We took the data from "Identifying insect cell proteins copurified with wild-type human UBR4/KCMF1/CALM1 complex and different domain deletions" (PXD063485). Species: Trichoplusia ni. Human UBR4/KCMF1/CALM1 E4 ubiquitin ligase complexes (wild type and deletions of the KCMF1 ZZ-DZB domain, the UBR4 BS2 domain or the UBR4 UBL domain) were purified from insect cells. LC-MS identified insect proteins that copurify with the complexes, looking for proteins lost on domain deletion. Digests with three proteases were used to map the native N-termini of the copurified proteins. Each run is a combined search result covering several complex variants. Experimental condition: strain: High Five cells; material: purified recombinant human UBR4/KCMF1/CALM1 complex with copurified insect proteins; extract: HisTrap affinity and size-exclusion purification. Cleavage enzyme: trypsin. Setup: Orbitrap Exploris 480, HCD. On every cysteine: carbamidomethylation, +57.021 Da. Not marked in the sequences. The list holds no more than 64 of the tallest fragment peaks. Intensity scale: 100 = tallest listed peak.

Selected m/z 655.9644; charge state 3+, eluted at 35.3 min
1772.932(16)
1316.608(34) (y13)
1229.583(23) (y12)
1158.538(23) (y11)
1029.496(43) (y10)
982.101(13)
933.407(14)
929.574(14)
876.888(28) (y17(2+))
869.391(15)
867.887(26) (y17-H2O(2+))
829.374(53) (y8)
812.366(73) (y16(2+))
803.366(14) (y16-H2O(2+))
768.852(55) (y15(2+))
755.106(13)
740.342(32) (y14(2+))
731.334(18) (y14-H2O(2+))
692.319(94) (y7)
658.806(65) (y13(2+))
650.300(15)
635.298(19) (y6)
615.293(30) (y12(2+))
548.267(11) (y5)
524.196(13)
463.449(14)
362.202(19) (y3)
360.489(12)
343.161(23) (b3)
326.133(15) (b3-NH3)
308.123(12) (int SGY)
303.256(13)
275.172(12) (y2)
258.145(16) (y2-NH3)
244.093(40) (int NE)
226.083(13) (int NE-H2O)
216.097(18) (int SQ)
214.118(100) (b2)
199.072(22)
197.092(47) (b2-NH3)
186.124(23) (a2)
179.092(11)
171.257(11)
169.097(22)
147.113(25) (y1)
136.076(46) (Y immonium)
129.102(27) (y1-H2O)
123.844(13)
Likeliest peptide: VNESGYSAESLHGSAN[+0.9840]SQK
Estimated probability: 95%
Mods: deamidation on N16
Chemical formula: C80H124N24O34
Matched intensity: 82%
Backbone bonds with an ion: 15 of 18
Source protein: Protein PRRC2C-like (LOC113493000, A0A7E5VE28)
Position in protein: 968-986
Order not shown by the fragments: V1-N2, S10-L11, A15-N16